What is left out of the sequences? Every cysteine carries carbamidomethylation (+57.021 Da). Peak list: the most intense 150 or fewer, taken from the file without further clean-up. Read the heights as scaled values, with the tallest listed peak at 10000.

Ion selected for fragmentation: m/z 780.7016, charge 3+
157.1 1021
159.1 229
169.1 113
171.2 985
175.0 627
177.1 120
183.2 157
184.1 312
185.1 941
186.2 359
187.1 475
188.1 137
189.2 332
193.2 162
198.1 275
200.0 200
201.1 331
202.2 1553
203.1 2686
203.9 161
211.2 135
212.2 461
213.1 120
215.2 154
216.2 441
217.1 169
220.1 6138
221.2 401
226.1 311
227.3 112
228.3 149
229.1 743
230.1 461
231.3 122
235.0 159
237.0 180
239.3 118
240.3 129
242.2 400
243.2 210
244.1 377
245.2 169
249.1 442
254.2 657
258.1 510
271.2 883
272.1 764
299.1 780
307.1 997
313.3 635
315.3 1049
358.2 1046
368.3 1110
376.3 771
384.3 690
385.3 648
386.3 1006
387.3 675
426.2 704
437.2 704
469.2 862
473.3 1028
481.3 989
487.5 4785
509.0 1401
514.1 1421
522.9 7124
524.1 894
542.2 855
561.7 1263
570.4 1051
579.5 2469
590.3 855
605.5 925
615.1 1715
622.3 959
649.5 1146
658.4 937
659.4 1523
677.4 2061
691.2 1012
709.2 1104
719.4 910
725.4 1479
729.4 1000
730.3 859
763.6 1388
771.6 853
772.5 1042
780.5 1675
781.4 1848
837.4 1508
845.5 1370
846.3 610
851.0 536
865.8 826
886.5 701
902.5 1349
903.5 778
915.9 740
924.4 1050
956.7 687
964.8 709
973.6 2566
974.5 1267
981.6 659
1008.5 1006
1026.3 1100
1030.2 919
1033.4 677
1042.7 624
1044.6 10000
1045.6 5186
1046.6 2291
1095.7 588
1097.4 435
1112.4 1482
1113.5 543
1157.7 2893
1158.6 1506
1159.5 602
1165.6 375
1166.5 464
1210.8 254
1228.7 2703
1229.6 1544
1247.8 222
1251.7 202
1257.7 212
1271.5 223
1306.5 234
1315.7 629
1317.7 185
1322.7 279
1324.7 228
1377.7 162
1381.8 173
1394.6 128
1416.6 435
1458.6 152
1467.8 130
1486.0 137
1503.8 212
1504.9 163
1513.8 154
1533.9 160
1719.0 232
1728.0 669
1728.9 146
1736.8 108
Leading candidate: KSVSTSSPAGAAIASTSGASNNSSSN [99%]
Modifications: none | Molecular formula: C91H154N30O42 | Precursor mass error: -0.3 ppm | Bonds covered: 16 of 25 | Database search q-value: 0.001 | Organism: Homo sapiens | Measured neutral mass: 2339.083 Da
Annotated peaks: [(1044.6, "b12"), (522.9, "b12^2"), (220.1, "y2"), (1045.6, "b12 13C"), (487.5, "b11^2"), (1157.7, "b13"), (1228.7, "b14"), (203.1, "y2-NH3"), (973.6, "b11"), (579.5, "b13^2"), (677.4, "b7"), (615.1, "b14^2"), (1229.6, "b14 13C"), (659.4, "b7-H2O"), (837.4, "y9"), (1158.6, "b13 13C"), (1112.4, "y12"), (845.5, "b9"), (902.5, "b10"), (974.5, "b11 13C"), (649.5, "b15-H2O^2 or a7"), (709.2, "b16^2 or y7"), (570.4, "b13-H2O^2"), (924.4, "y10"), (315.3, "b3"), (1008.5, "y11-NH3 or b23-H2O^2"), (307.1, "y3"), (622.3, "y6"), (658.4, "b15^2"), (590.3, "b6"), (903.5, "b10 13C"), (376.3, "y4-H2O"), (384.3, "b4-H2O"), (1315.7, "b15"), (846.3, "b9 13C"), (1113.5, "y12 13C"), (851.0, "b20-H2O^2"), (1166.5, "y13-NH3"), (216.2, "b2"), (1165.6, "y13-H2O"), (1210.8, "b14-H2O"), (1719.0, "b20"), (1503.8, "b17"), (1504.9, "b17 13C")]

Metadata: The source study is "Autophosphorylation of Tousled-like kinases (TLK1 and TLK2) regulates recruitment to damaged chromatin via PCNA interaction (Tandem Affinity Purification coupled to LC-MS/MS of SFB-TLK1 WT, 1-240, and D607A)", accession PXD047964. Sample: Homo sapiens. The sample: strain: HEK293T; material: cells; treatment: tandem affinity purification with SFB-TLK1 bait; extract: streptavidin and S-protein affinity purified complexes. Proteolytic enzyme: trypsin. Acquired on Orbitrap Fusion Lumos. Fragment masses are of low resolution, good to about 0.5 m/z.